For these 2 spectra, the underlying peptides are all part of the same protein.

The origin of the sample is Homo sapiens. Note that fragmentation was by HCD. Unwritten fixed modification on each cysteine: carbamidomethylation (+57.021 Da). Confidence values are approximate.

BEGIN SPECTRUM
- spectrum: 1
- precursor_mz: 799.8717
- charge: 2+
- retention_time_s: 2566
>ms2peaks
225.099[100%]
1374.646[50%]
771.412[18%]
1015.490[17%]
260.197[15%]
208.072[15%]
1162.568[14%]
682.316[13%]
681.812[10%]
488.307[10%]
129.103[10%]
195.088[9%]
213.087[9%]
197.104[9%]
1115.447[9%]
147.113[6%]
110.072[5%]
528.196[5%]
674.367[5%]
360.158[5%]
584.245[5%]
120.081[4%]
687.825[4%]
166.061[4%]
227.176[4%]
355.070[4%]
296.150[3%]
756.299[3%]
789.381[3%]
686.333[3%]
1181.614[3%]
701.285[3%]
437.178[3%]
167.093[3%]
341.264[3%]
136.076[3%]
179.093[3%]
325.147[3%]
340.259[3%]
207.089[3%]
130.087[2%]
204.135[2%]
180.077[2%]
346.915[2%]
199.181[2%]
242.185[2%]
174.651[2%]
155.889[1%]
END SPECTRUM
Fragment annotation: y1 +K = 147.113, y2 +L = 260.197, y4 +ID = 488.307, y6 +AD = 674.367, y9 +PED = 1015.490, y10 +F = 1162.568, y12 +PD = 1374.646, y12 2+ = 687.825, b2 +SH = 225.099, b4 +PD = 437.178, b5 +F = 584.245, y1-H2O = 129.103, y1-NH3 = 130.087, y2-H2O = 242.185, b2-H2O = 207.089, a2 = 197.104, internal PD = 213.087, internal PDF = 360.158, internal PEDAD = 528.196, H immonium = 110.072, F immonium = 120.081
Proposed sequence: SHPDFPEDADIDLK
Probability: 0.99
Runners-up: none

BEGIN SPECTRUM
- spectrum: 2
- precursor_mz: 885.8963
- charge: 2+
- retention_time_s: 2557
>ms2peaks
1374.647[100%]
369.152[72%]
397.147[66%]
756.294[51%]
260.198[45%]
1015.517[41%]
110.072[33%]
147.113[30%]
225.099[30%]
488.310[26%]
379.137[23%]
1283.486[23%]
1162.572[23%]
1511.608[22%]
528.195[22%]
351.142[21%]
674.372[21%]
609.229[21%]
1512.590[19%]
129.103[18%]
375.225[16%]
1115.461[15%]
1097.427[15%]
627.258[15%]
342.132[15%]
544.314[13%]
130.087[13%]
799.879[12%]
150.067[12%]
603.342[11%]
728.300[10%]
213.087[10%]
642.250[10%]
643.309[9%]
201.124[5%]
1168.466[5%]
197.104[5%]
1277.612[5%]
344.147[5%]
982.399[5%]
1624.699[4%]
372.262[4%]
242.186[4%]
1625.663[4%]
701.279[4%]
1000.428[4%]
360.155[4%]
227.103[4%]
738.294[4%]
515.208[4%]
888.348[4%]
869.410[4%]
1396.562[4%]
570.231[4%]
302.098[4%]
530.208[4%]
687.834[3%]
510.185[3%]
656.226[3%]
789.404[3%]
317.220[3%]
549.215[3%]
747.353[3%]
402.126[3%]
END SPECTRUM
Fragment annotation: y1 +K = 147.113, y2 +L = 260.198, y3 +D = 375.225, y4 +I = 488.310, y5 +D = 603.342, y6 +A = 674.372, y7 +D = 789.404, y9 +PE = 1015.517, y10 +F = 1162.572, y11 +D = 1277.612, y12 +P = 1374.647, y12 2+ = 687.834, y14 2+ +SH = 799.879, b4 = 397.147, b6 +PD = 609.229, b7 +F = 756.294, b9 +PE = 982.399, b10 +D = 1097.427, b10 2+ = 549.215, b11 +A = 1168.466, b12 +D = 1283.486, b12 2+ = 642.250, b13 +I = 1396.562, b14 +D = 1511.608, b15 +L = 1624.699, y1-H2O = 129.103, y1-NH3 = 130.087, y2-H2O = 242.186, y13-H2O 2+ = 747.353, b4-H2O = 379.137, b7-H2O = 738.294, a4 = 369.152, a7 = 728.300, internal SH-CO = 197.104, internal PD = 213.087, internal SH = 225.099, internal PE = 227.103, internal DAD = 302.098, internal PED = 342.132, internal DID = 344.147, internal PDF = 360.155, internal PEDAD = 528.195, internal PDFPED = 701.279, H immonium = 110.072
Proposed sequence: GDSHPDFPEDADIDLK
Probability: 0.99
Runners-up: none

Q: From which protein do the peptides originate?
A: Peptidyl-prolyl cis-trans isomerase D (PPID, Q08752).

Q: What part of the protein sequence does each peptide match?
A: GDSHPDFPEDADIDLK (199-214), SHPDFPEDADIDLK (201-214).

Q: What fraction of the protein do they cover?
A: Out of 370 residues, 16; that is 4%.